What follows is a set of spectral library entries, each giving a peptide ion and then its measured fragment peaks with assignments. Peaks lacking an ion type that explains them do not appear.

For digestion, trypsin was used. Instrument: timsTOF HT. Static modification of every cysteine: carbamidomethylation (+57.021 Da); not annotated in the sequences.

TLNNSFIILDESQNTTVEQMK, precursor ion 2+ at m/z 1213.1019
406.209 [3] [y3]; 530.258 [1] [b5]; 535.260 [5] [y4]; 634.327 [2] [y5]; 735.373 [2] [y6]; 772.403 [2] [b7-H2O];
790.411 [6] [b7]; 836.428 [1] [y7]; 885.474 [3] [b8-H2O]; 886.456 [1] [b8-NH3]; 903.507 [3] [b8]; 950.464 [2] [y8];
998.571 [1] [b9-H2O]; 1204.578 [4] [p-NH3 2+]; 1260.648 [1] [b11]; 1409.623 [1] [y12]; 1522.695 [3] [y13]; 2425.191 [100] [p]
Confidence: firm

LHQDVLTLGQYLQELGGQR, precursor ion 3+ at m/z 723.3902
360.200 [9] [y3]; 417.221 [40] [y4]; 442.233 [3] [y8-NH3 2+]; 460.766 [3] [b8 2+]; 530.305 [40] [y5]; 553.306 [19] [b10 2+];
587.305 [5] [y10-H2O 2+]; 593.300 [13] [b5]; 625.831 [4] [b11-H2O 2+]; 641.336 [4] [y6-H2O]; 659.346 [54] [y6]; 682.383 [4] [b12-H2O 2+];
706.387 [17] [b6]; 769.396 [10] [y7-H2O]; 770.375 [4] [y7-NH3]; 787.409 [100] [y7]; 807.435 [36] [b7]; 810.919 [5] [b14-H2O 2+];
900.491 [13] [y8]; 902.513 [14] [b8-H2O]; 920.515 [12] [b8]; 977.540 [22] [b9]; 1063.549 [21] [y9]; 1105.601 [17] [b10];
1191.605 [5] [y10]; 1231.611 [2] [y11-NH3]; 1240.673 [9] [a11]; 1248.639 [15] [y11]; 1268.664 [49] [b11]; 1343.695 [4] [y12-H2O];
1444.763 [5] [y13-H2O]; 1445.742 [5] [y13-NH3]; 1509.812 [7] [b13]; 1638.855 [31] [b14]; 1751.905 [4] [b15]; 2168.157 [4] [p]
Confidence: firm